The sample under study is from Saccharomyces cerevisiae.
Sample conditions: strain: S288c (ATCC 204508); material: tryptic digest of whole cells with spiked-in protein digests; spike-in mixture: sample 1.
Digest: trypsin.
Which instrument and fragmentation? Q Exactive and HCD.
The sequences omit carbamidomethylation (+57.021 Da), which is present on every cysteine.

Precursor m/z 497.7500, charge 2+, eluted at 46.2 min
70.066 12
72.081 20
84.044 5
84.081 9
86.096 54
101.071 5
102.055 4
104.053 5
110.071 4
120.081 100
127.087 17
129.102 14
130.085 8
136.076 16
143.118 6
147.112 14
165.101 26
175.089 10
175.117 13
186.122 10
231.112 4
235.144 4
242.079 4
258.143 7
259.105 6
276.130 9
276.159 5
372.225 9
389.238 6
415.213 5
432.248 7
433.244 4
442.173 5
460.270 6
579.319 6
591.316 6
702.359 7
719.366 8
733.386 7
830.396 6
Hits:
1. FQQMALEK, probable
Precursor mass error: -10.0 ppm
Bonds covered: 6 of 7
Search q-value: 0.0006
Source protein: PX domain-containing protein LEC1 (LEC1, Q06839)
Species: Saccharomyces cerevisiae
Neutral mass: 993.485 Da
Fragment annotation:
147.112 y1
276.159 y2
389.238 y3
460.270 y4
591.316 y5
276.130 b2
719.366 b6
129.102 y1-H2O
130.085 y1-NH3
258.143 y2-H2O
702.359 y6-NH3
415.213 y7-H2O^2
259.105 b2-NH3
830.396 b7-H2O
84.044 Imm-E-H2O
84.081 Imm-K-NH3
86.096 Imm-L/I
101.071 Imm-Q
102.055 Imm-E
104.053 Imm-M
120.081 Imm-F